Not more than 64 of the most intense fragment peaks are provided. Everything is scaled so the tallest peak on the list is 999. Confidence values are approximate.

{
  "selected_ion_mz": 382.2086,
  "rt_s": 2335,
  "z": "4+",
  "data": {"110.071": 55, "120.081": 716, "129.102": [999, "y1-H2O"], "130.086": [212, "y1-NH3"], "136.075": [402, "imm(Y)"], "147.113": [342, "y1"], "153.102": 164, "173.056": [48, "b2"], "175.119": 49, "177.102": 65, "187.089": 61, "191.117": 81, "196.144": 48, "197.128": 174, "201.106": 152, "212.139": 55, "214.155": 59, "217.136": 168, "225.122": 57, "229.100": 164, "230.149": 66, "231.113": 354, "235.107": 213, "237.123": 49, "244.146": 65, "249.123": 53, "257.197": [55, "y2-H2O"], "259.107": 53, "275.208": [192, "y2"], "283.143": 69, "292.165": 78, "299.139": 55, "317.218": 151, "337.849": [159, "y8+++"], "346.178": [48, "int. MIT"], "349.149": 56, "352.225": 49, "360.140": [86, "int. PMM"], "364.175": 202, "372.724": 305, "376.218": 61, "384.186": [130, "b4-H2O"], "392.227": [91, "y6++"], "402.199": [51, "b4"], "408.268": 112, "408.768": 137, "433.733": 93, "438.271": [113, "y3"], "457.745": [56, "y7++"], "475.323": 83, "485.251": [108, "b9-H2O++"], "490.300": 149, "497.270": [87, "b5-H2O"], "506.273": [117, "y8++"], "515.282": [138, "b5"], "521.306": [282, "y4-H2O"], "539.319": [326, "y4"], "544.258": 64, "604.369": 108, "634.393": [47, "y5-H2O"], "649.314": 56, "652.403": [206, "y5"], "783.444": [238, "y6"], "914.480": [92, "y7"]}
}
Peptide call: DGTKIPMMITYKK
Chance of being right: 99%
Elemental formula: C68H116N16O19S2; Theoretical neutral mass: 1524.8044 Da; Error: +0.6 ppm; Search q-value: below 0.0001; Residues whose order the peaks leave open: D1-G2, T3-K4

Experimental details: Species of origin: Maribacter sp. MAR_2009_72. Sample details: strain: MAR_2009_72 (DSM 29384); material: cells; medium: HaHa_100V with 0.3 g/L casamino acids; treatment: galactose; dose: 2 g/L; time: harvest at OD600 0.25. The digestion used trypsin. Recorded with HCD fragmentation (instrument: Q Exactive HF).